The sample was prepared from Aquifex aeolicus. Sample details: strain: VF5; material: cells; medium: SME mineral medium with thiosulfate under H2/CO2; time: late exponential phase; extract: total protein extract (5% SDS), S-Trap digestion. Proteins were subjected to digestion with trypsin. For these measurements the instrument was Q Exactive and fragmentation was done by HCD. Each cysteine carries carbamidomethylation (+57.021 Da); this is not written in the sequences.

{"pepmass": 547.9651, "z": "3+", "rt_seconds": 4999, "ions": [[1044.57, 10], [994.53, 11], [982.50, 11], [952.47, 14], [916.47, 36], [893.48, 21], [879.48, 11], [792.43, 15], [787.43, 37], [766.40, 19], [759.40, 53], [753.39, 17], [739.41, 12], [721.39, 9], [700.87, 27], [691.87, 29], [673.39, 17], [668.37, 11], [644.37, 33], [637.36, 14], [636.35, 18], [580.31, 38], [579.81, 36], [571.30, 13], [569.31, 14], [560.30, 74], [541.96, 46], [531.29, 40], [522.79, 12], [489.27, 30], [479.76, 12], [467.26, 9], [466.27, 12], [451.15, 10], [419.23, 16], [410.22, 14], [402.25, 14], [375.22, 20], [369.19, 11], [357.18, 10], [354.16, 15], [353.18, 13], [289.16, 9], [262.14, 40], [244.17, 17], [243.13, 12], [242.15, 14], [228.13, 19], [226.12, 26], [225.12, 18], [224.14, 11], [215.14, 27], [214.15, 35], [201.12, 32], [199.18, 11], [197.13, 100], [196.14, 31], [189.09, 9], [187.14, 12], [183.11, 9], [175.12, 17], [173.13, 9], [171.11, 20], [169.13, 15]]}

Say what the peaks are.
mz,ion
560.30,y5
541.96,parent-H2O(3+)
262.14,y2
580.31,b5-H2O
787.43,y7
579.81,y10(2+)
916.47,y8
214.15,a2
489.27,y4
691.87,y12-H2O(2+)
215.14,IE-CO internal
700.87,y12(2+)
375.22,y3
228.13,IN internal
636.35,y11(2+)
225.12,b2-NH3
673.39,y6
354.16,b3-NH3
242.15,b2
952.47,b8-NH3
353.18,b3-H2O
571.30,y10-NH3(2+)
466.27,b4-H2O
522.79,y9(2+)
243.13,IE internal
224.14,b2-H2O
357.18,EIN internal
1044.57,y9

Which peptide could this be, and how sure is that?
* QIEINKENIANLDK | 0.99

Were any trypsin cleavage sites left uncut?
The number of missed sites is 1: after K6.